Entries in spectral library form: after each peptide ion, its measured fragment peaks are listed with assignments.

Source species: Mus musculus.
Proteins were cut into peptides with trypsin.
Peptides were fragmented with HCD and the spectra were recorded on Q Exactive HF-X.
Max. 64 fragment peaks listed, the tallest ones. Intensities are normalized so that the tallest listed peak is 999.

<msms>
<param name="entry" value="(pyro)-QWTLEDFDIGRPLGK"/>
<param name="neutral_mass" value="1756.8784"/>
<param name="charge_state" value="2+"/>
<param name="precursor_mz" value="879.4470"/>
<m_z>129.102 130.065 136.076 147.113 159.092 187.145 201.123 204.135 211.144 215.139 242.151 243.133 344.183 358.162 379.210 381.154 398.168 399.167 414.272 459.210 466.245 484.258 494.239 501.791 507.171 512.250 513.274 570.372 623.823 627.395 641.296 680.360 723.415 740.482 753.389 754.385 781.388 855.504 870.452 900.943 901.446 923.572 941.507 957.984 1002.571 1014.523 1056.063 1056.543 1070.534 1100.555 1107.576 1117.604 1119.569 1183.614 1225.537 1228.622 1243.640 1246.639 1344.618 1359.734</m_z>
<y>943 362 658 307 309 321 203 247 227 362 163 255 109 134 103 294 168 999 315 110 146 137 239 95 86 304 188 99 89 645 138 146 158 492 137 143 148 385 176 325 430 279 231 213 379 163 154 137 133 120 92 656 139 92 91 143 82 506 161 109</y>
<assignment>"y1-H2O" "" "" "y1" "Imm-W" "internal-TL-CO" "" "y2" "internal-PL" "internal-TL" "" "internal-LE" "internal-TLE" "internal-LED" "" "b3-H2O" "" "b3" "y4" "internal-TLED" "" "a4" "b4-H2O" "y9^2+" "internal-EDFD" "b4" "" "y5" "y11^2+" "y6" "b5" "y12^2+" "" "y7" "" "" "" "y8" "precursor-H2O^2+" "" "" "" "" "" "y9" "" "" "" "" "" "" "y10" "" "" "" "y11-H2O" "" "y11" "b11" "y12"</assignment>
</msms>
Match confidence: near certain

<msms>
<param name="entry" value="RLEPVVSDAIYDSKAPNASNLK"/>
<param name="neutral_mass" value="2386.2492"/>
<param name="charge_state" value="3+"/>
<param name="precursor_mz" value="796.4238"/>
<m_z>173.129 175.119 185.093 185.129 197.129 198.125 216.135 228.134 239.114 244.093 244.166 272.172 347.717 352.198 369.225 374.241 399.236 439.739 448.744 461.274 484.270 497.247 515.288 532.310 572.802 595.358 654.331 694.425 695.439 699.039 743.406 814.441 822.933 896.484 942.545 945.947 967.522 969.511 1026.502 1029.574 1049.510 1080.607 1090.502 1121.571 1127.558 1144.592 1148.573 1201.549 1218.555 1222.562 1243.669 1249.622 1307.657 1358.695 1364.656 1445.733 1462.763</m_z>
<y>90 298 45 94 53 55 237 152 295 175 134 120 127 180 622 73 203 86 112 91 162 218 212 77 76 313 157 244 85 78 999 851 269 584 141 258 818 144 171 215 210 596 291 54 53 307 71 62 120 55 178 57 331 380 146 176 47</y>
<assignment>"" "" "" "internal-AI" "internal-PV" "internal-SK-H2O" "internal-SK" "internal-NL" "" "" "" "" "b6^2+" "" "" "y3" "b3" "b8-H2O^2+" "b8^2+" "y4" "b9^2+" "" "y10^2+" "y5" "y11^2+" "b5" "y12^2+" "b6" "" "" "y7" "y8" "b15^2+" "b8" "y9" "" "b9" "" "" "y10" "" "b10" "" "" "" "y11" "" "" "" "" "b11" "" "y12" "b12" "" "b13" ""</assignment>
</msms>
Match confidence: near certain